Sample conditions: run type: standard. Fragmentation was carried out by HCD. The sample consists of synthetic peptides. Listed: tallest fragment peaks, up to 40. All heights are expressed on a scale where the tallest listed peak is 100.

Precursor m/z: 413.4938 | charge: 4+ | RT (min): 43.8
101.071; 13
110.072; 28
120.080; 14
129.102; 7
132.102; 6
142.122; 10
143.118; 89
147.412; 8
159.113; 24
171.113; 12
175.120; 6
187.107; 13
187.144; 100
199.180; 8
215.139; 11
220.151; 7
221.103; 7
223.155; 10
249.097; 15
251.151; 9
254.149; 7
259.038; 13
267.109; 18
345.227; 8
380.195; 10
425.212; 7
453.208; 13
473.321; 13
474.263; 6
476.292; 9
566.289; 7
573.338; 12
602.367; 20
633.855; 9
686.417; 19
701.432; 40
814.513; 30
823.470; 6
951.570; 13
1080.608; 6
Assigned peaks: 473.321 y4; 602.367 y5; 701.432 y6; 814.513 y7; 951.570 y8; 476.292 y8++; 1080.608 y9; 633.855 y11++; 215.139 b2; 129.102 y1-H2O; 254.149 b3-H2O; 187.144 a2; 143.118 int LG-CO; 159.113 int SV-CO; 171.113 int LG; 187.107 int SV; 223.155 int HL-CO; 249.097 int EH-H2O; 251.151 int HL; 267.109 int EH; 380.195 int EHL; 453.208 int SVEH; 110.072 Imm-H
Putative peptide: TLGISVEHLVEGLRK
Estimated confidence: confident, 99%
Chemical formula: C73H127N21O22; Monoisotopic mass: 1649.9465 Da; Error: -0.2 ppm; Share of listed intensity explained: 76%; Bonds covered: 8 of 14; Residues whose order the peaks leave open: T1-L2, G3-I4, S5-V6, G12-K15